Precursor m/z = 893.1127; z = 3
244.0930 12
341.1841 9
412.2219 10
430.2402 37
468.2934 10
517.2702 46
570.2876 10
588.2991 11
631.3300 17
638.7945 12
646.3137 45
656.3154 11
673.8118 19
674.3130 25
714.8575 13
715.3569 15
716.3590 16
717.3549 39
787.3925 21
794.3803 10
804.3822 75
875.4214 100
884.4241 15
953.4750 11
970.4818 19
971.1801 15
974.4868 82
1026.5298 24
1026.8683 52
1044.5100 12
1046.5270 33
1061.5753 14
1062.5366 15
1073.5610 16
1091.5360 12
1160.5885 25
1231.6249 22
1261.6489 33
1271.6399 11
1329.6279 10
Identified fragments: 430.24 y4, 646.31 y6, 717.35 y7, 804.38 y8, 875.42 y9, 974.49 y10, 1073.56 y11, 1160.59 y12, 1231.62 y13, 588.30 b7, 716.36 b8, 787.39 b9, 341.18 b4-H2O, 412.22 b5-H2O, 570.29 b7-H2O, 1329.63 b15-H2O
Proposed sequence: GTTVASAQASSTPTSVASVVASAESPASR, 0.90
Formula: C109H185N33O45
Calculated monoisotopic mass: 2676.3202 Da
Intensity explained: 54%
Backbone bonds with an ion: 12 of 28
Measured neutral mass: 2676.316 Da
Residues whose order the peaks leave open: G1-A7, S10-V16, E24-S25, P26-R29

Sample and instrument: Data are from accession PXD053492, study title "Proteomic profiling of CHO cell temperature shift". The specimen is from Cricetulus griseus. Enzyme: trypsin. Acquisition details: instrument Orbitrap Eclipse, fragmentation HCD.